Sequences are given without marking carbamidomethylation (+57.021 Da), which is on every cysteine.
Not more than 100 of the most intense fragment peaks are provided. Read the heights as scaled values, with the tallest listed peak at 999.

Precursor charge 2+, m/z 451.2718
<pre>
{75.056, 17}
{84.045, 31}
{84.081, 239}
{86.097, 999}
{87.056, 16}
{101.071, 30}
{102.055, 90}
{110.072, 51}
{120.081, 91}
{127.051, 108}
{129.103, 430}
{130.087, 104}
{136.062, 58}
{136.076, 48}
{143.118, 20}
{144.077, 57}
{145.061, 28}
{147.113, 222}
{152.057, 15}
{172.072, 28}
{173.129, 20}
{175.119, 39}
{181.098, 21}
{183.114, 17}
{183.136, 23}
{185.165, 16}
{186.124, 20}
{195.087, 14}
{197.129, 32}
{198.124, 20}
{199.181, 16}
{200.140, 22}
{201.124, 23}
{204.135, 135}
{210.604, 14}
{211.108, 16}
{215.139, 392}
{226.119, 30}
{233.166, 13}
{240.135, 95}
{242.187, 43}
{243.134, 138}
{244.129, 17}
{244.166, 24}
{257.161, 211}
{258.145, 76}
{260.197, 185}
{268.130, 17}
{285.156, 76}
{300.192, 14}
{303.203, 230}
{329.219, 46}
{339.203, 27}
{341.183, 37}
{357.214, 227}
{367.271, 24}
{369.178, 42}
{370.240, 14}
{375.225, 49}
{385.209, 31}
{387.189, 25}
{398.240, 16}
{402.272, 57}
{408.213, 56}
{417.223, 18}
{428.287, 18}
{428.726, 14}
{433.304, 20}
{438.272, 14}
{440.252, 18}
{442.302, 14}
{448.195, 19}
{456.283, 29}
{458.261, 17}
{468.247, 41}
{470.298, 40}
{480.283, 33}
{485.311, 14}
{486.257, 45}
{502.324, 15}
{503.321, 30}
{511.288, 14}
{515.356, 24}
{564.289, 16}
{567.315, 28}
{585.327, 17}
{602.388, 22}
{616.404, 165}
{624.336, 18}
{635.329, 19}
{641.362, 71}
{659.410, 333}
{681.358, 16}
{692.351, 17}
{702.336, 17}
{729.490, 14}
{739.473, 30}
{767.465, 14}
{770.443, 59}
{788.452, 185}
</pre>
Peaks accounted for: 147.113 y1 +K, 260.197 y2 +I, 375.225 y3 +N(+0.98), 242.187 b2 +KI, 357.214 b3 +D, 129.103 y1-H2O, 130.087 y1-NH3, 470.298 y4-H2O, 339.203 b3-H2O, 624.336 b6-H2O, 329.219 a3, 84.081 imm(K-NH3), 86.097 imm(L/I)
Possible sequences:
1) KIDGLN(+0.98)IK | 90%
2) IKDGLN(+0.98)IK | 5%
Precursor error: +1.1 ppm; Explained intensity: 39%; Residues the ladder does not order: K1-I2, G4-L5

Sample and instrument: Species sampled: Borreliella burgdorferi. Conditions of this sample: run type: fraction series; strain: B31-5A4; extract: total proteome, high pH reversed-phase fractionation; fraction: fraction 2.